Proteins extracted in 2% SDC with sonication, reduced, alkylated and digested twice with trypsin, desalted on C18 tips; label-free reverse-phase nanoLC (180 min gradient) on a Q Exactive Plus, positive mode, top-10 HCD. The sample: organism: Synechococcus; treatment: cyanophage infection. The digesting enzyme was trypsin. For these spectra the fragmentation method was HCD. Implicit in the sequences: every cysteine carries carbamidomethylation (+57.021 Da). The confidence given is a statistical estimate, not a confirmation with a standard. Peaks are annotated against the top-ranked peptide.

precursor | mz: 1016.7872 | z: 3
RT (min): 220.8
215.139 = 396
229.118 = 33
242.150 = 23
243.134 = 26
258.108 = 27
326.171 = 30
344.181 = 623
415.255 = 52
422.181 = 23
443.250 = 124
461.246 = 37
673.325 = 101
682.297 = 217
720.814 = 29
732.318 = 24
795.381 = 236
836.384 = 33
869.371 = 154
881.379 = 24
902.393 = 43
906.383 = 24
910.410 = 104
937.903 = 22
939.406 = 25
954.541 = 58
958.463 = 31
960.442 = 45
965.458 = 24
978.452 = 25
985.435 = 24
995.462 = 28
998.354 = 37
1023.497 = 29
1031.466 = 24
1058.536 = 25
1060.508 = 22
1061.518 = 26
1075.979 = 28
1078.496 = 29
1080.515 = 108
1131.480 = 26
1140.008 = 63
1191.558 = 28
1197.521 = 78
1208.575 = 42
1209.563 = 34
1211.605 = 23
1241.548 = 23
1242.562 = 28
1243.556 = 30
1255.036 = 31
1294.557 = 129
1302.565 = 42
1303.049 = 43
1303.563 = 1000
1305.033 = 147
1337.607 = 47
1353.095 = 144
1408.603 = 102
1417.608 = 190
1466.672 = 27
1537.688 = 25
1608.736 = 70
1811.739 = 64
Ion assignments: y3 +SCR at 422.181; y5 +PY at 682.297; y6 +L at 795.381; y7 +D at 910.410; y8 +I at 1023.497; y9 +G at 1080.515; y10 +Q at 1208.575; y11 +E at 1337.607; y12 +E at 1466.672; y13 +A at 1537.688; y14 +A at 1608.736; y16++ +LD[Cation:Ca] at 937.903; y18++ +YI at 1075.979; y19++ +Q at 1140.008; y20++ +D at 1197.521; y21++ +D at 1255.036; y22++ +P at 1303.563; y23++ +V at 1353.095; y23+++ at 902.393; y24++ +E at 1417.608; b2 +TI at 215.139; b3 +E at 344.181; b4 +V at 443.250; y10-NH3 at 1191.558; y17-H2O++ at 985.435; y19-NH3++ at 1131.480; y22-H2O++ at 1294.557; y24-H2O++ at 1408.603; b3-H2O at 326.171; b8-NH3 at 881.379; a4 at 415.255; EV internal at 229.118; IE internal at 243.134; EQ internal at 258.108; PDDQYI internal at 732.318
Peptide matches:
1. TIEVPDDQYILDAAEEQGIDLPYSCR plus a calcium ion in place of two protons (+37.947 Da), site not determined - 0.90
Precursor neutral mass: 3047.340 Da